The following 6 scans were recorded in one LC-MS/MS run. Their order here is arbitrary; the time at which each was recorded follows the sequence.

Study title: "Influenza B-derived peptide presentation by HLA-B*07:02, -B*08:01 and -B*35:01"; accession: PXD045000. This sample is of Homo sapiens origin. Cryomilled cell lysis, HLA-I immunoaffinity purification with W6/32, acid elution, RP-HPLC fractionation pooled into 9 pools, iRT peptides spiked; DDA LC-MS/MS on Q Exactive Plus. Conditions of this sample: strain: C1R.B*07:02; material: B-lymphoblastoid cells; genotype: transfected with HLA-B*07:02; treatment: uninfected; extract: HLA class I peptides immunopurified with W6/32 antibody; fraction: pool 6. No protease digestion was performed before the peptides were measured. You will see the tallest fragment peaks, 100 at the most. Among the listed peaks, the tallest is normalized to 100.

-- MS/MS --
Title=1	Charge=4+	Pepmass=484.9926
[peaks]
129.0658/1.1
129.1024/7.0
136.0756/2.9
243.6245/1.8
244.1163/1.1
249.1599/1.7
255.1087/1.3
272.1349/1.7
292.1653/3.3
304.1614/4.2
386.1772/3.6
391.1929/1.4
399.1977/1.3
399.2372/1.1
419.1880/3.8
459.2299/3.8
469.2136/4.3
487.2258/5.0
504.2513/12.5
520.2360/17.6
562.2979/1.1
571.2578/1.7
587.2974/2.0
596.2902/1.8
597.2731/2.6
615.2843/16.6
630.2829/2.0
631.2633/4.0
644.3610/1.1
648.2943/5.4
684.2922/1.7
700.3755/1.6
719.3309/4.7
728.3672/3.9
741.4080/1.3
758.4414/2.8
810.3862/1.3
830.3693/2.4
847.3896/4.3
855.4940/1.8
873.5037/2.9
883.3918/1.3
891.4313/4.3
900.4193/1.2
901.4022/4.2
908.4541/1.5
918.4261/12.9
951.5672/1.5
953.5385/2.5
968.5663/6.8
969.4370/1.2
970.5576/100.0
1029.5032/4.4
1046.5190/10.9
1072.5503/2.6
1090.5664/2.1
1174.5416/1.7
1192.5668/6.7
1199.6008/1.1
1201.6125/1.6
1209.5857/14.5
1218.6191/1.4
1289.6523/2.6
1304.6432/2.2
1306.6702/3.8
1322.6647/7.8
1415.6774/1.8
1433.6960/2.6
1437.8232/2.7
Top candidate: DRNTQIYKAQAQTDRE (98%)
Assigned peaks: y2 at 304.1614, y3 at 419.1880, y4 at 520.2360, y5 at 648.2943, y6 at 719.3309, y7 at 847.3896, y8 at 918.4261, y9 at 1046.5190, y10 at 1209.5857, y11 at 1322.6647, b2 at 272.1349, b3 at 386.1772, b4 at 487.2258, b4 2+ at 244.1163, b5 at 615.2843, b6 at 728.3672, b7 at 891.4313, b9 at 1090.5664, b10 at 1218.6191, b11 at 1289.6523, y5-H2O at 630.2829, y5-NH3 at 631.2633, y7-NH3 at 830.3693, y8-H2O at 900.4193, y8-NH3 at 901.4022, y9-NH3 at 1029.5032, y10-NH3 at 1192.5668, y10-H2O 2+ at 596.2902, y12-NH3 at 1433.6960, b2-NH3 at 255.1087, b4-H2O at 469.2136, b5-H2O at 597.2731, b9-H2O at 1072.5503, a4 at 459.2299, a6 at 700.3755, int. YK at 292.1653, int. AQAQ at 399.1977, int. KAQA at 399.2372, immonium Y at 136.0756
Retention time: 22.1 min

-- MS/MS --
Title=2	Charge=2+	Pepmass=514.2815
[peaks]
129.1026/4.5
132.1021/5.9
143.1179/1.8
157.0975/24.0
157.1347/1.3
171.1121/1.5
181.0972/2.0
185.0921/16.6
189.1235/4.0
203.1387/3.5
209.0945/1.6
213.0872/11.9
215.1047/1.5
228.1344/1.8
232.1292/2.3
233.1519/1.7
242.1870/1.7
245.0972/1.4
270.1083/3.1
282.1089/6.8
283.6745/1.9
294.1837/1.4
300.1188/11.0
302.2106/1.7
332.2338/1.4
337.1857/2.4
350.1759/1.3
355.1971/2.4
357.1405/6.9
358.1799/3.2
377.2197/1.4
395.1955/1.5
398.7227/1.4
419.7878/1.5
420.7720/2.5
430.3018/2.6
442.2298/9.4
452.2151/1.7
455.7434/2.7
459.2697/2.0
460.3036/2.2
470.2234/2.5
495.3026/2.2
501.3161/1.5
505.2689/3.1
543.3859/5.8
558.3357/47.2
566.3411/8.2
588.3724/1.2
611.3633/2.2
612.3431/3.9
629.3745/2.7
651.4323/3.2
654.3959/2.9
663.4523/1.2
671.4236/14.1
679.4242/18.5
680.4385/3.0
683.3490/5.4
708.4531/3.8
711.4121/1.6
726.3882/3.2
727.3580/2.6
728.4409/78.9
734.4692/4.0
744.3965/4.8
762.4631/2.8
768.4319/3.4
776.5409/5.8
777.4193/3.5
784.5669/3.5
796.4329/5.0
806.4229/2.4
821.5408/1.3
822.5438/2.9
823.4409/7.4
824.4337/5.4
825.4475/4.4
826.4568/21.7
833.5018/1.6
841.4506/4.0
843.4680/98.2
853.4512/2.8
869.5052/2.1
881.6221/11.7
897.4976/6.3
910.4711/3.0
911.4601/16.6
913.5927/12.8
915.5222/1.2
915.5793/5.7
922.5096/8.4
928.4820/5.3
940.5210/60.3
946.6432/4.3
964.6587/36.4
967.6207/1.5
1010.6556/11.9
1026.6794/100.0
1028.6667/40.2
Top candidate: SPDGLGRLNV (99%)
Assigned peaks: y2 at 232.1292, y4 at 501.3161, y5 at 558.3357, y6 at 671.4236, y7 at 728.4409, y8 at 843.4680, y9 at 940.5210, b2 at 185.0921, b3 at 300.1188, b4 at 357.1405, b5 at 470.2234, b7 at 683.3490, b8 at 796.4329, b8 2+ at 398.7227, b9 at 910.4711, b9 2+ at 455.7434, y2-NH3 at 215.1047, y6-NH3 at 654.3959, y7-NH3 at 711.4121, y9-H2O at 922.5096, b3-H2O at 282.1089, b5-H2O at 452.2151, a2 at 157.0975, a5 at 442.2298, a8 at 768.4319, int. GL-CO at 143.1179, int. GL at 171.1121, int. PD at 213.0872, int. LN at 228.1344, int. PDG at 270.1083
Likely also present: M[+15.9949]PIKLKIGL (2+, m/z 514.83): y1 at 132.1021, y2 at 189.1235, b2 at 245.0972, b3 at 358.1799, y4 at 430.3018, y5 at 543.3859, y7 at 784.5669, y8 at 881.6221
Retention time: 40.6 min

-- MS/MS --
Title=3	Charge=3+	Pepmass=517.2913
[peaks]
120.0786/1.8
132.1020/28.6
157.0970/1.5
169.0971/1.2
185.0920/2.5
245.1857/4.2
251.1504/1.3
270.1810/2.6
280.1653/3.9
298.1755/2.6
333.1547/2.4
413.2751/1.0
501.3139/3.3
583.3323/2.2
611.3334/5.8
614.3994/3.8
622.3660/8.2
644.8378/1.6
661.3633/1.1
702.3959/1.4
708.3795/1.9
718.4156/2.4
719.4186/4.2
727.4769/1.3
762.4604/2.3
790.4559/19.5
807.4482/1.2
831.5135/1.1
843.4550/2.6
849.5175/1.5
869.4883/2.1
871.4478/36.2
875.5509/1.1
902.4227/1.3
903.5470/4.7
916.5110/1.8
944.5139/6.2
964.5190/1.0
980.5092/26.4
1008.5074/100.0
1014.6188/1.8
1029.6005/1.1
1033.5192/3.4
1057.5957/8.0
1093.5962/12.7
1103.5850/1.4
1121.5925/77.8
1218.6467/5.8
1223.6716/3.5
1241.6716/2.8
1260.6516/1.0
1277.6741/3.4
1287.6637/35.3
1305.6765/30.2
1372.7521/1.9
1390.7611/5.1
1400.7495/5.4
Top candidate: M[+15.9949]PRPLPYHLPSIL (99%)
Assigned peaks: y1 at 132.1020, y2 at 245.1857, b5 at 611.3334, b6 at 708.3795, b7 at 871.4478, b8 at 1008.5074, b9 at 1121.5925, b10 at 1218.6467, b11 at 1305.6765, b7-CH4SO at 807.4482, b8-CH4SO at 944.5139, b9-CH4SO at 1057.5957, b9-H2O at 1103.5850, b11-CH4SO at 1241.6716, b11-H2O at 1287.6637, b12-H2O at 1400.7495, a7 at 843.4550, a8 at 980.5092, a9 at 1093.5962, a11 at 1277.6741, int. HL at 251.1504, int. LPS-H2O at 280.1653, int. LPS at 298.1755
Likely also present: SPRPALPALL (2+, m/z 517.82): b2 at 185.0920, y4 at 413.2751, b6 at 622.3660, b7 at 719.4186, b8 at 790.4559
Retention time: 53.1 min

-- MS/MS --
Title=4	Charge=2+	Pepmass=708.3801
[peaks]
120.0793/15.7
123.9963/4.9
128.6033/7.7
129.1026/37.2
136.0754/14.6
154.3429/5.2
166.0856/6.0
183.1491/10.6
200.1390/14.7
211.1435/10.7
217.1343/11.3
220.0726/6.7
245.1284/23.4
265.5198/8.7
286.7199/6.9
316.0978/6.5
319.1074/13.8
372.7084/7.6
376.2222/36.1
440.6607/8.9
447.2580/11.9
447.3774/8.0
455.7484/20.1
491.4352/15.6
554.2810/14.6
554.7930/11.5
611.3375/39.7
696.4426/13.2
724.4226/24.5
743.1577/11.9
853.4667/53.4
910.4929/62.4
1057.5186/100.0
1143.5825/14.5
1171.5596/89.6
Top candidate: IPIGTEIEGM[+15.9949]NIL (98%)
Assigned peaks: b2 at 211.1435, b6 at 611.3375, b7 at 724.4226, b8 at 853.4667, b9 at 910.4929, b10 at 1057.5186, b11 at 1171.5596, a2 at 183.1491, int. GM[+15.9949]N at 319.1074
Retention time: 68.8 min

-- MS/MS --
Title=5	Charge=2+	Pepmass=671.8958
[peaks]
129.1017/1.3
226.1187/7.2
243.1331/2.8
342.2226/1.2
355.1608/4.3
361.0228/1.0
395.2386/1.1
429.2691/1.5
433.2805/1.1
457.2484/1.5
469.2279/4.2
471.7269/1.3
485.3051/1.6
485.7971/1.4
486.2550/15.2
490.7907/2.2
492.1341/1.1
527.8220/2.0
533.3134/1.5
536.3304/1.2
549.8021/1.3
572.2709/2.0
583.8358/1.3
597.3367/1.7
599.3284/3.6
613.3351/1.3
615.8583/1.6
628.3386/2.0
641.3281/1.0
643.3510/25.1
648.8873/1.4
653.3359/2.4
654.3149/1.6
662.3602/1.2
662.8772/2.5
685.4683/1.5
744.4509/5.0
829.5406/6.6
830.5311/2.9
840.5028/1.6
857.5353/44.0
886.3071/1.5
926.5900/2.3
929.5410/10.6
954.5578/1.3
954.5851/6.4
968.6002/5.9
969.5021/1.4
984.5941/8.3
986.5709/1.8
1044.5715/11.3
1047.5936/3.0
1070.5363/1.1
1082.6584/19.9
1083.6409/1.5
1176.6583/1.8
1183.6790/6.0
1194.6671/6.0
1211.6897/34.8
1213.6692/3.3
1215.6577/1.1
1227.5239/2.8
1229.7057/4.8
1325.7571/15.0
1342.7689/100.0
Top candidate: KPRKAYLPQEL (99%)
Assigned peaks: y4 at 486.2550, b6 at 744.4509, b7 at 857.5353, b7 2+ at 429.2691, b8 at 954.5851, b9 at 1082.6584, b10 at 1211.6897, y2-H2O at 243.1331, y4-NH3 at 469.2279, b7-NH3 at 840.5028, b9-NH3 2+ at 533.3134, b10-NH3 at 1194.6671, b10-H2O 2+ at 597.3367, a7 at 829.5406, a8 at 926.5900, int. PQE at 355.1608
Retention time: 27.2 min

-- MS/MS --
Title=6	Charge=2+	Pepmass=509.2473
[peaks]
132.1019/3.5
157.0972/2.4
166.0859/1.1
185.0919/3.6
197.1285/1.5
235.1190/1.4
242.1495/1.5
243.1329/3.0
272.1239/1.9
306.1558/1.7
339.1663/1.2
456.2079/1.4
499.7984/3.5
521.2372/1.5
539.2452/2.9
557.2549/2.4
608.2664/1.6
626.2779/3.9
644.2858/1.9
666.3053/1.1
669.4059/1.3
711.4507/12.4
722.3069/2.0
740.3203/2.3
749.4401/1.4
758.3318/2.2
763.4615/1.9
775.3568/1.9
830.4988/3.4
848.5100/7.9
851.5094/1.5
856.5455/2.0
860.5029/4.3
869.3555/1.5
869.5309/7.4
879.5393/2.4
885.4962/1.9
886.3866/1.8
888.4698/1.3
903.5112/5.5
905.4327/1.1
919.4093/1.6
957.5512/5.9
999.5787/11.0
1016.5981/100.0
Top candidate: SPSPSTSNQL (99%)
Assigned peaks: y1 at 132.1019, b2 at 185.0919, b3 at 272.1239, b5 at 456.2079, b6 at 557.2549, b7 at 644.2858, b8 at 758.3318, b9 at 886.3866, y2-H2O at 242.1495, y2-NH3 at 243.1329, b6-H2O at 539.2452, b7-H2O at 626.2779, b8-H2O at 740.3203, b9-NH3 at 869.3555, a2 at 157.0972
Retention time: 29.5 min